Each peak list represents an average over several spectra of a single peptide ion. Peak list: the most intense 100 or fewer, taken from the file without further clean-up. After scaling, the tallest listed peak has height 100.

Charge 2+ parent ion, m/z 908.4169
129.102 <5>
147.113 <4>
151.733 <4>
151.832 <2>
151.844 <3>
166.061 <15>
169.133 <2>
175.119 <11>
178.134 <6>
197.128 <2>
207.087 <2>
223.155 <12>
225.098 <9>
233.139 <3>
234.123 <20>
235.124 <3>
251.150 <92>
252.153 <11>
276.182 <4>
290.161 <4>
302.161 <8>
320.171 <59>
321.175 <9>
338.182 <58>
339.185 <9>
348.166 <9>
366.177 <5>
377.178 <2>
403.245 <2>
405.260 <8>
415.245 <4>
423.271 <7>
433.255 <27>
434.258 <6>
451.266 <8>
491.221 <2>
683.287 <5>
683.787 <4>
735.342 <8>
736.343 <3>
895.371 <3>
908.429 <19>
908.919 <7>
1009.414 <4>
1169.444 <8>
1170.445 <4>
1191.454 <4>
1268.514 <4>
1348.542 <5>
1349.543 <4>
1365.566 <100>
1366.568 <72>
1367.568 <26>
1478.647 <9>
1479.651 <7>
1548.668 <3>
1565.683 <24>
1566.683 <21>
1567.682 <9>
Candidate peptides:
  LHSIPVC(cam)NC(cam)PFNSDR: very strong, 99%
Molecular formula: C76H118N24O24S2; Theoretical neutral mass: 1814.8192 Da; Intensity explained: 83%; Backbone bonds with an ion: 11 of 14; Order taken from the database: L1-H2, P10-F11, S13-D14
Matched peaks:
| m/z | ion |
|---|---|
| 175.119 | y1 +R |
| 377.178 | y3 +SD |
| 491.221 | y4 +N |
| 735.342 | y6 +PF |
| 895.371 | y7 +C(cam) |
| 1009.414 | y8 +N |
| 1169.444 | y9 +C(cam) |
| 1268.514 | y10 +V |
| 1365.566 | y11 +P |
| 683.287 | y11²⁺ |
| 1478.647 | y12 +I |
| 1565.683 | y13 +S |
| 251.150 | b2 +LH |
| 338.182 | b3 +S |
| 451.266 | b4 +I |
| 1348.542 | y11-NH3 |
| 1548.668 | y13-NH3 |
| 233.139 | b2-H2O |
| 320.171 | b3-H2O |
| 433.255 | b4-H2O |
| 223.155 | a2 |
| 423.271 | a4 |
| 169.133 | PV-CO internal |
| 197.128 | PV internal |
| 207.087 | HS-H2O internal |
| 225.098 | HS internal |
| 252.153 | b2 M+1 |
| 321.175 | b3-H2O M+1 |
| 339.185 | b3 M+1 |
| 434.258 | b4-H2O M+1 |
| 683.787 | y11²⁺ M+1 |
| 736.343 | y6 M+1 |
| 1170.445 | y9 M+1 |
| 1349.543 | y11-NH3 M+1 |
| 1366.568 | y11 M+1 |
| 1367.568 | y11 M+2 |
| 1479.651 | y12 M+1 |
| 1566.683 | y13 M+1 |
| 1567.682 | y13 M+2 |

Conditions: Organism: Escherichia coli. Fragmentation by HCD.